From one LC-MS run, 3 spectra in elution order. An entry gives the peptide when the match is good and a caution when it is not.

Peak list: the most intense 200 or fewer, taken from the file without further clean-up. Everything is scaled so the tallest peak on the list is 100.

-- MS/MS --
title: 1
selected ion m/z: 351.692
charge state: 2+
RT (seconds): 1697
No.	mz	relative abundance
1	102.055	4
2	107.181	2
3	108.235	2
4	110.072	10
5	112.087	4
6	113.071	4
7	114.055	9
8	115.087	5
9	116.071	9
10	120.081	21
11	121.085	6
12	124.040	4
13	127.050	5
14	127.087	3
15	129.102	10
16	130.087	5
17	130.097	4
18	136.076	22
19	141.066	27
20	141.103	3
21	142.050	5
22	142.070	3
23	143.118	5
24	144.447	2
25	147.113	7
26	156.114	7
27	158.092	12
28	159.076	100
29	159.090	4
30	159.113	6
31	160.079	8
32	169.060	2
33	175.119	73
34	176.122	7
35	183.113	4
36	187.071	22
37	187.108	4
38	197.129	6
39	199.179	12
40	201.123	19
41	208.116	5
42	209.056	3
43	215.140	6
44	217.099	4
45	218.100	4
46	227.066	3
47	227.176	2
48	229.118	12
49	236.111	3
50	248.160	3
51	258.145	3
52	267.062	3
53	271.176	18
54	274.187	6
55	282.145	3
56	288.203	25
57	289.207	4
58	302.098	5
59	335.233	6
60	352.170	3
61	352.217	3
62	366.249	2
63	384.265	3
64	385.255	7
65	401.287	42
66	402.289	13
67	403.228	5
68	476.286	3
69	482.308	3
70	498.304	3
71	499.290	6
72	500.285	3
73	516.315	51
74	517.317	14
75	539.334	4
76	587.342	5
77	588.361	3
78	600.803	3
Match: no peptide assigned

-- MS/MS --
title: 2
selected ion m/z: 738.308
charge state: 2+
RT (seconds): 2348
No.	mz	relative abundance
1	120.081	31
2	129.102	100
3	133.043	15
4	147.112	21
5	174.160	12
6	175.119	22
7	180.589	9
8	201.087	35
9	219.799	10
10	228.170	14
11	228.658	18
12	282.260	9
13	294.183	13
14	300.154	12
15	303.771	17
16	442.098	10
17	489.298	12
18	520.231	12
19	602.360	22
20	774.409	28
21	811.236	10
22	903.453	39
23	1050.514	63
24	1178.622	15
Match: no reliable match

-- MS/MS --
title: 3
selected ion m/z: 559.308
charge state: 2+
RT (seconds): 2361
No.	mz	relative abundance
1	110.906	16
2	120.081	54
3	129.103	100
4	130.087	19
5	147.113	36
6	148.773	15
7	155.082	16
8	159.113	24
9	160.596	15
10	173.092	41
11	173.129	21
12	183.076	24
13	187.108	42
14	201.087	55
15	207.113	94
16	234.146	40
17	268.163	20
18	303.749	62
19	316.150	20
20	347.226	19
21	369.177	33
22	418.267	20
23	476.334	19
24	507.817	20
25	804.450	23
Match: EAIASVEALSK
P(correct): 95%
PTMs: none
Calculated mass: 1116.6027 Da
Fragment assignments:
y1-H2O 129.103
y1-NH3 130.087
y1 147.113
a2 173.092
b2-H2O 183.076
b2 201.087
y2 234.146
int SVE 316.150
y3 347.226
y4 418.267
y8 804.450

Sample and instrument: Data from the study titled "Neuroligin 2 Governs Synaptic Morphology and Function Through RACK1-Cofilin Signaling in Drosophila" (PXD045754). In terms of species, the sample is from Drosophila melanogaster. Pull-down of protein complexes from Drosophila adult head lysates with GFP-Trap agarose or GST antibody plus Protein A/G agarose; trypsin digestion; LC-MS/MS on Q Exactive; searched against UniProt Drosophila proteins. Sample details: extract: affinity pull-down. The proteins were cleaved with trypsin. Instrument and fragmentation method: Q Exactive, HCD.